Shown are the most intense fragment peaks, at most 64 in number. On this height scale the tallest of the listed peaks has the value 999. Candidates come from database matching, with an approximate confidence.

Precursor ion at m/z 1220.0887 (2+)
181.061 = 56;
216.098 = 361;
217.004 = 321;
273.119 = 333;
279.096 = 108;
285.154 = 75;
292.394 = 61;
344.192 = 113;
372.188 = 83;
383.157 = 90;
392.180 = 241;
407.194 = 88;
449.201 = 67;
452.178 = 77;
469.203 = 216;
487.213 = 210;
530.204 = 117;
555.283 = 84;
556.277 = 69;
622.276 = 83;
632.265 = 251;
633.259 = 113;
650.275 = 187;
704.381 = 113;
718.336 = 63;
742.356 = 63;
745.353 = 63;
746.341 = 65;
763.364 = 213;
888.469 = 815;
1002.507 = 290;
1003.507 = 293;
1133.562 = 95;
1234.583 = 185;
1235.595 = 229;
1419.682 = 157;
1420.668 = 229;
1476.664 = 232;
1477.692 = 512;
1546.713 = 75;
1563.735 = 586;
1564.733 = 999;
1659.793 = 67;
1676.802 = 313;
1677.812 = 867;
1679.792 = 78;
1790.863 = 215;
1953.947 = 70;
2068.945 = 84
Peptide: SQGVDYIISGGQTMNPSTEDIVK (secure)
Elemental formula: C103H167N27O39S
Calculated monoisotopic mass: 2438.1635 Da
Precursor mass error: -0.3 ppm
Measured neutral mass: 2438.163 Da
Residues whose order the peaks leave open: S1-Q2, S9-G10, G11-Q12, P16-S17, T18-K23
Fragment annotation: y15 iso1 (1564.733); y8 (888.469); y15 (1563.735); b2 (216.098); b3 (273.119); y16 (1676.802); y9 iso1 (1003.507); y9 (1002.507); b6-H2O (632.265); internal DYI (392.180); y11 iso1 (1235.595); b14-NH3 (1420.668); b5-H2O (469.203); b7 (763.364); b5 (487.213); b6 (650.275); y11 (1234.583); y13 (1419.682); internal PSTED (530.204); a4 (344.192); b6-NH3 (633.259); y6 (704.381); internal DY (279.096); y10 (1133.562); b4 (372.188); y15-NH3 (1546.713); internal QGV (285.154); y16-NH3 (1659.793); b7-NH3 (746.341); b7-H2O (745.353)

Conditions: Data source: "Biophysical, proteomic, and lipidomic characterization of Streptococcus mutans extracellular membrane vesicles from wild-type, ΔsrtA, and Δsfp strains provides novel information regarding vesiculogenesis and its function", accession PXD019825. This sample is of Streptococcus mutans serotype C origin. Sample conditions: material: cytoplasmic membrane; medium: Terleckyj defined medium; genotype: sfp deletion. The digest was prepared with trypsin. Run on Q Exactive HF.